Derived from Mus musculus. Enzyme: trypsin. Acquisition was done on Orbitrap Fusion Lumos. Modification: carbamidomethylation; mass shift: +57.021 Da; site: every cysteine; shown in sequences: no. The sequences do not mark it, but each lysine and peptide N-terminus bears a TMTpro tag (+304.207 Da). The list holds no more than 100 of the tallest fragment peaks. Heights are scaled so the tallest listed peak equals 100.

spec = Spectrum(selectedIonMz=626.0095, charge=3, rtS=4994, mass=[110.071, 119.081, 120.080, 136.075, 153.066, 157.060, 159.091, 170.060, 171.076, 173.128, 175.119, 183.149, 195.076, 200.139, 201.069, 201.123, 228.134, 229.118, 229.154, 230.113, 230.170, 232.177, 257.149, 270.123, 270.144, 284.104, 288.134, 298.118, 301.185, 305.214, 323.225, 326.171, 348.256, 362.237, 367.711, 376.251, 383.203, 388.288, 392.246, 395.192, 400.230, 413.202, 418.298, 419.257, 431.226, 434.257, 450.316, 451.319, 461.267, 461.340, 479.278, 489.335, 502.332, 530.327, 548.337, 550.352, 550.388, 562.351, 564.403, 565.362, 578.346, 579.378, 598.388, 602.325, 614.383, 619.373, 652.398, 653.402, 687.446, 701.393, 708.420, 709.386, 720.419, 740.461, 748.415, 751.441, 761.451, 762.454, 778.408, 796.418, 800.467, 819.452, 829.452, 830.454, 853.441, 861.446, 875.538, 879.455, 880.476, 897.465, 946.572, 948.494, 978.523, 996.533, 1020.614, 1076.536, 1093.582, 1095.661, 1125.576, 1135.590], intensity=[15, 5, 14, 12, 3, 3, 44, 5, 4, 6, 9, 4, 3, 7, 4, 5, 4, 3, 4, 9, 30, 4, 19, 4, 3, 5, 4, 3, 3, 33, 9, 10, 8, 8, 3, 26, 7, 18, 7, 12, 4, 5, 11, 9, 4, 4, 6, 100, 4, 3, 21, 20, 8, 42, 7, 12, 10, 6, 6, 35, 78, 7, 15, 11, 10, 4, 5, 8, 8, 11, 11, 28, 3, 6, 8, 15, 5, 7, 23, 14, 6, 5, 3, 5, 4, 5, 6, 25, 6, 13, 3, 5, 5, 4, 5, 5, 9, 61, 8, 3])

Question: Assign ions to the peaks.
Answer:
451.319  y1+
578.346  b3+
159.091  W immonium
565.362  y2+
305.214  whole tag
709.386  b4+
879.455  b6-H2O+
778.408  b5-H2O+
479.278  b2+
751.441  y3+
796.418  b5+
897.465  b6+
550.352  a3+
1125.576  b8+
392.246  b1+
548.337  y2-NH3+
880.476  y4+
978.523  b7-H2O+
461.267  b2-H2O+
996.533  b7+
367.711  y3-NH3++

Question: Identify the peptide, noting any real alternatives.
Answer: SSVMSTVEWNK 0.99

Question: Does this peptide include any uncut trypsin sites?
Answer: Missed cleavages: none.

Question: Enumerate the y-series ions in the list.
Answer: y1, y2, y3 and y4.

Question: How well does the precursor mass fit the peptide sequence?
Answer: Expected m/z 626.0092; deviation +0.5 ppm.